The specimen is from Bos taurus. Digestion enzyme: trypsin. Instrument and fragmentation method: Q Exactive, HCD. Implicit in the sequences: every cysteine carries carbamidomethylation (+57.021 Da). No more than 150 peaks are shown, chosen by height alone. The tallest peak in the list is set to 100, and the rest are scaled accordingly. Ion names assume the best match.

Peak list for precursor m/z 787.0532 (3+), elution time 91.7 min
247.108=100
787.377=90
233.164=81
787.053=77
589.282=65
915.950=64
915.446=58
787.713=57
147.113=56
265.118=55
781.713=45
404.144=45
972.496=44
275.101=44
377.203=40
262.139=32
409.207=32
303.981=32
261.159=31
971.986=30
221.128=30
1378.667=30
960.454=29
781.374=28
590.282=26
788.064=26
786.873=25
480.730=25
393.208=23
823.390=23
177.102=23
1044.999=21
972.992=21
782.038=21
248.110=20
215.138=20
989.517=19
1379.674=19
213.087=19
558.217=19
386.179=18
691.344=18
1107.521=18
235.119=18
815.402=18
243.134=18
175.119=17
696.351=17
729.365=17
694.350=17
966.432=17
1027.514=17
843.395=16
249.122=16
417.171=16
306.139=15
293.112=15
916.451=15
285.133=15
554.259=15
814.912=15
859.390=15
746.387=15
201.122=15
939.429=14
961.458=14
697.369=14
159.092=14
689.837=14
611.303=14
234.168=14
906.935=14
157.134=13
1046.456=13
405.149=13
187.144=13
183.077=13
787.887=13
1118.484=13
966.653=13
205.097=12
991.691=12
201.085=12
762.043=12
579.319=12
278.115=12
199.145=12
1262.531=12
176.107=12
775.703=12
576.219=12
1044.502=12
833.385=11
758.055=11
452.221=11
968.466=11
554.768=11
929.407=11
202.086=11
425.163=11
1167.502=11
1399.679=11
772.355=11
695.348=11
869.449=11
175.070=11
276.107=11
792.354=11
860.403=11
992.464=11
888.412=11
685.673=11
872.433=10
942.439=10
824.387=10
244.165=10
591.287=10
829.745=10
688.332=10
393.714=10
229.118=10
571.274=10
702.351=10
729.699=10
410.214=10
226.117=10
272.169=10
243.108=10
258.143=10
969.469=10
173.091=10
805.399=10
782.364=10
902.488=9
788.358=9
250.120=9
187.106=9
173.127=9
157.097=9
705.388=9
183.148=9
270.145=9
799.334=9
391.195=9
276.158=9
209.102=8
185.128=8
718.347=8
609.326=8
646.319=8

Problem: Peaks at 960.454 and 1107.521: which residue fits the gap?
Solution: The gap is 147.067, which matches phenylalanine (F), residue mass 147.068.

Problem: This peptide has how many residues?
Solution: Residues: 20.

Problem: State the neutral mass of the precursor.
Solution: (m/z − 1.00728) × 3 = 2358.138 Da.

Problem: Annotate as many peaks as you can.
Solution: [(175.070, "b2"), (175.119, "y1"), (417.171, "b4"), (452.221, "LSNH internal"), (480.730, "y7++"), (554.259, "y8++"), (579.319, "y4"), (689.837, "y11++"), (691.344, "b13-H2O++"), (694.350, "y5"), (695.348, "y5 13C"), (746.387, "y12++"), (781.374, "parent-NH3+++"), (781.713, "parent-NH3+++ 13C"), (787.053, "parent+++"), (814.912, "y13++"), (823.390, "y6"), (824.387, "y6 13C"), (833.385, "b15++"), (906.935, "y15-NH3++"), (915.446, "y15++"), (915.950, "y15++ 13C"), (916.451, "y15++ 13C2"), (942.439, "y7-H2O"), (960.454, "y7"), (961.458, "y7 13C"), (971.986, "y16++"), (972.496, "y16++ 13C"), (972.992, "y16++ 13C2"), (1027.514, "y17-NH3++"), (1107.521, "y8"), (1378.667, "y11"), (1379.674, "y11 13C"), (1399.679, "b13")]

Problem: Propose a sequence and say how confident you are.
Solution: SSNQLSNHIASLFHEDQIYR
Chance of being right: 99%

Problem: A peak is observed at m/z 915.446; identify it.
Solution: m/z 915.446 represents y15++, namely the last 15 residues (SNHIASLFHEDQIYR), charge 2+.

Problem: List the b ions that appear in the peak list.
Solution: b2, b4, b13 and b15.